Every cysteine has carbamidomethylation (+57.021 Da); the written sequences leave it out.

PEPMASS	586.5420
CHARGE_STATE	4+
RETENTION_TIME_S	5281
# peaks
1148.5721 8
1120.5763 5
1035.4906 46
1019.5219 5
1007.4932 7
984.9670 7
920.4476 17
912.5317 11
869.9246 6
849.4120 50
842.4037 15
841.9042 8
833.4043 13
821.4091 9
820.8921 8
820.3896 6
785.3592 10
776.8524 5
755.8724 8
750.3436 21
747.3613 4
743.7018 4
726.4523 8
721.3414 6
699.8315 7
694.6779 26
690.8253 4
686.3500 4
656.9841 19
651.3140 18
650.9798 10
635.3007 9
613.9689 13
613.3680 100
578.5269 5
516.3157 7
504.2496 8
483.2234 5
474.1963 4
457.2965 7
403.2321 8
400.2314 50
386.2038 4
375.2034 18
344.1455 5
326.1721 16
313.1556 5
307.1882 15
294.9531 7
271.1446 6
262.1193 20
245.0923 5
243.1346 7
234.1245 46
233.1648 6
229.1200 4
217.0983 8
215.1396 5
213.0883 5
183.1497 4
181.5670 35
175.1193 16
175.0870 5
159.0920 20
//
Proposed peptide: NFLETVELQVGLKNY[+79.9663]DPQR, high, 99%
Formula: C101H160N27O35P
Calculated mass: 2342.1308 Da
Error: +3.5 ppm
Intensity explained: 36%
Cleavages seen: 10 of 18
Protein: Large ribosomal subunit protein uL1A (RPL1A, P0CX43)
Protein's organism: Saccharomyces cerevisiae
Precursor neutral mass: 2342.139 Da
Interpreted peaks:
175.1193 y1
234.1245 a2
245.0923 b2-NH3
262.1193 b2
375.2034 b3
400.2314 y3
504.2496 b4
613.9689 y15+++
635.3007 y10++
656.9841 y16+++
686.3500 b6-H2O
690.8253 y11-NH3++
694.6779 y17+++
743.7018 y18+++
747.3613 y12-NH3++
755.8724 y12++
820.3896 y13++
820.8921 y13++ isotope
833.4043 b7
869.9246 y14++
920.4476 y15++
984.9670 y16++

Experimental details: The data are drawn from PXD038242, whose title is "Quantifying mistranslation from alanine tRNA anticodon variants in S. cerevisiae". The analysed material came from Saccharomyces cerevisiae. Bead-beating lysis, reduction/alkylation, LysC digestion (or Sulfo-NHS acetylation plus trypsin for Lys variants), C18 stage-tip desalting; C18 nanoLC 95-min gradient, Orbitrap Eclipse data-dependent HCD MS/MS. Sample details: material: cells; medium: medium lacking leucine and uracil. The proteins had been digested by trypsin. Acquisition details: instrument Orbitrap Eclipse, fragmentation HCD.